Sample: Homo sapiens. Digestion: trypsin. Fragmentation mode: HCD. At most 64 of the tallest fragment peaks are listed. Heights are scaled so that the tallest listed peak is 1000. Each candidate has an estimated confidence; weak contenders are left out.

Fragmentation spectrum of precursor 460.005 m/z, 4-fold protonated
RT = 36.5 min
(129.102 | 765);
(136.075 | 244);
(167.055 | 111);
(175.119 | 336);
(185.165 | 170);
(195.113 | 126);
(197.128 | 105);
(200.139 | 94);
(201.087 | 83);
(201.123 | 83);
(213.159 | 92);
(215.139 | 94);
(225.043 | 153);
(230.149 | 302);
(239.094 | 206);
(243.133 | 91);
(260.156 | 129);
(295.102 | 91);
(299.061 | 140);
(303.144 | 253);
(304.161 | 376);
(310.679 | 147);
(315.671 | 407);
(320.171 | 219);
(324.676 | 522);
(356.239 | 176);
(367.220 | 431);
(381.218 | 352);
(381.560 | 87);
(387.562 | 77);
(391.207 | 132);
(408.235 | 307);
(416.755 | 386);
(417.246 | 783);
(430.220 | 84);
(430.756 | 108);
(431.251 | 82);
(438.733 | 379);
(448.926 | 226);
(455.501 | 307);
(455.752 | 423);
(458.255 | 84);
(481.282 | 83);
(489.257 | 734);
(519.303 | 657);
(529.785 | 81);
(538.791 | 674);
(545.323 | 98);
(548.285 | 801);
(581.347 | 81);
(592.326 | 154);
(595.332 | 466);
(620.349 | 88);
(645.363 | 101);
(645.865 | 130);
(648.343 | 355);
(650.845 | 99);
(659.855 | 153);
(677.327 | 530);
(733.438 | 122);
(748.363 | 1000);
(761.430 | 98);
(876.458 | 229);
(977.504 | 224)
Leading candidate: YRAKELVTKAEMLER 99%
Calculated monoisotopic mass: 1835.9928 Da
Explained intensity: 77%
Bond coverage: 13 of 14
Taxon: Homo sapiens
Observed mass: 1835.991 Da
Order not shown by the fragments: Y1-R2
Explained peaks: Y immonium 136.075, y1 175.119, int. LV-CO 185.165, int. AK 200.139, int. AE 201.087, int. VT 201.123, int. LV 213.159, int. EL-CO 215.139, int. TK 230.149, int. EL 243.133, b4++ 260.156, b2-NH3 303.144, y2 304.161, b5-H2O++ 315.671, b2 320.171, b5++ 324.676, int. RAK 356.239, b6++ 381.218, b10+++ 387.562, b3 391.207, y3 417.246, y7-NH3++ 430.220, b7++ 430.756, y7++ 438.733, precursor-H2O++++ 455.501, precursor-NH3++++ 455.752, y8++ 489.257, b4 519.303, y9-H2O++ 529.785, y9++ 538.791, b9++ 545.323, y4 548.285, y10++ 595.332, a5 620.349, b11++ 645.363, b11++ 13C 645.865, b5 648.343, y11-H2O++ 650.845, y11++ 659.855, y5 677.327, a6 733.438, y6 748.363, b6 761.430, y7 876.458, y8 977.504